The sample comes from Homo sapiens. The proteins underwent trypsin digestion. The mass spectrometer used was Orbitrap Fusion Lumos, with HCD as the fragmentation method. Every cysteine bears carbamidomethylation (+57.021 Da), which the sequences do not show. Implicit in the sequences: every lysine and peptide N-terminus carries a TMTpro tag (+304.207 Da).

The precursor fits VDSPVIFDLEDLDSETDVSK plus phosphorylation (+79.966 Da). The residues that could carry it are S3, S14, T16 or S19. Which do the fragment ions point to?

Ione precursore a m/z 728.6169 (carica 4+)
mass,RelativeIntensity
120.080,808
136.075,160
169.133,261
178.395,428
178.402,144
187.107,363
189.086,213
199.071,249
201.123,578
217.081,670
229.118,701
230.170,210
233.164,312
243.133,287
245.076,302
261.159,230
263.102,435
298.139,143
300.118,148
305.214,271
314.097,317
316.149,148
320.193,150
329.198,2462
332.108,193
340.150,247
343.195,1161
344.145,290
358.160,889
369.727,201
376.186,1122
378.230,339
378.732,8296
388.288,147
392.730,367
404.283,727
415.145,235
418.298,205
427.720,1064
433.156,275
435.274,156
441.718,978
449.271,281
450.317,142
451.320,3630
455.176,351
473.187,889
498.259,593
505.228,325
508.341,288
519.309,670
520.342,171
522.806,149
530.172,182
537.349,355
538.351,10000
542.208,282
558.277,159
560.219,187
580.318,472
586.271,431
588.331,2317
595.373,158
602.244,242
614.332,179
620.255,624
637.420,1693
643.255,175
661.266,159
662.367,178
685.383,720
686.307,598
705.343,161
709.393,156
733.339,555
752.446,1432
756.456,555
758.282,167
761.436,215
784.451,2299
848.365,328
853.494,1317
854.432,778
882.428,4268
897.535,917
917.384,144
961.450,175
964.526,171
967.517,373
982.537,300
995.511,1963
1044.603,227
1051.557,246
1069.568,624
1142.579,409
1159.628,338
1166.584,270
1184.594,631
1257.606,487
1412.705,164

Result: site S3, VDS[Phospho]PVIFDLEDLDSETDVSK. The ion evidence from b5 at 882.428, b6 at 995.511 and y8 at 1184.594 matches a modified S3 and not a modification on S14. y5 at 853.494, b5 at 882.428 and b6 at 995.511 can be matched with the modification on S3, but not with it on T16. The observation of y2 at 538.351, b5 at 882.428 and b6 at 995.511 is consistent with S3 and inconsistent with S19.

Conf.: 99%
Annotation:
mz,ion
120.080,immonium F
187.107,internal VS
189.086,internal SE-CO
199.071,internal SE-H2O
201.123,internal DL-CO
217.081,internal SE
229.118,internal DL
233.164,internal IF-CO
243.133,internal LE
245.076,internal ED
261.159,internal IF
263.102,internal FD
298.139,internal LDS-H2O
305.214,cleaved tag
314.097,internal DSE-H2O
316.149,internal LDS
332.108,internal DSE
340.150,internal DLE-H2O
344.145,internal DLD
358.160,internal DLE
376.186,internal IFD
404.283,b1
433.156,internal DSET
451.320,y1
473.187,internal DLED
505.228,internal FDLE
519.309,b2
520.342,y2-H2O
538.351,y2
588.331,b3-H3PO4
637.420,y3
685.383,b4-H3PO4
686.307,b3
752.446,y4
784.451,b5-H3PO4
853.494,y5
854.432,a5
882.428,b5
897.535,b6-H3PO4
964.526,y6-H2O
967.517,a6
982.537,y6
995.511,b6
1044.603,b7-H3PO4
1051.557,y7-H2O
1069.568,y7
1142.579,b7
1159.628,b8-H3PO4
1166.584,y8-H2O
1184.594,y8
1257.606,b8
1412.705,y10